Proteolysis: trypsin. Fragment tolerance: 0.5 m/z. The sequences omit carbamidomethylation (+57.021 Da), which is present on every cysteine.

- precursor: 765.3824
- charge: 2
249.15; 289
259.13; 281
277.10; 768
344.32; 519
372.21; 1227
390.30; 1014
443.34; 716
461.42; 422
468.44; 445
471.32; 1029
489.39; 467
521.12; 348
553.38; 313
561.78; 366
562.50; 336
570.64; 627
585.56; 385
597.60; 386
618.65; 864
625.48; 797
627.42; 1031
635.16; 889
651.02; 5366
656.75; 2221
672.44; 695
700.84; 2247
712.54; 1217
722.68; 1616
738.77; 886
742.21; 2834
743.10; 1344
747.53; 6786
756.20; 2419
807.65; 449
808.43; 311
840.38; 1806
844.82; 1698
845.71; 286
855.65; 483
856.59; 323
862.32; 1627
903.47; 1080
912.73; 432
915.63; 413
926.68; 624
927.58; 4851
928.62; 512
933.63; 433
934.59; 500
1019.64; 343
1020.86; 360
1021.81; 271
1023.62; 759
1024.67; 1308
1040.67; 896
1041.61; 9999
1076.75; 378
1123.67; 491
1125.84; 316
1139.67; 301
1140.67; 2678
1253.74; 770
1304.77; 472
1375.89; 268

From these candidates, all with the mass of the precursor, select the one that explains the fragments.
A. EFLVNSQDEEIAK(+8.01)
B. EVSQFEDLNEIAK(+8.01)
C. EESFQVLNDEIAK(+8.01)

Select A (EFLVNSQDEEIAK(+8.01)). Number of matched b and y ions: 18 for A, 5 for B and 5 for C.

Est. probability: 0.99
Fragment matches: [(468.44, "y4"), (712.54, "y6"), (840.38, "y7"), (927.58, "y8"), (1041.61, "y9"), (1140.67, "y10"), (1253.74, "y11"), (627.42, "y11²⁺"), (700.84, "y12²⁺"), (277.10, "b2"), (390.30, "b3"), (489.39, "b4"), (933.63, "b8"), (1304.77, "b11"), (1023.62, "y9-H2O"), (1123.67, "y10-NH3"), (618.65, "y11-H2O²⁺"), (259.13, "b2-H2O"), (372.21, "b3-H2O"), (471.32, "b4-H2O"), (672.44, "b6-H2O"), (915.63, "b8-H2O"), (249.15, "a2"), (461.42, "a4"), (928.62, "y8 13C")]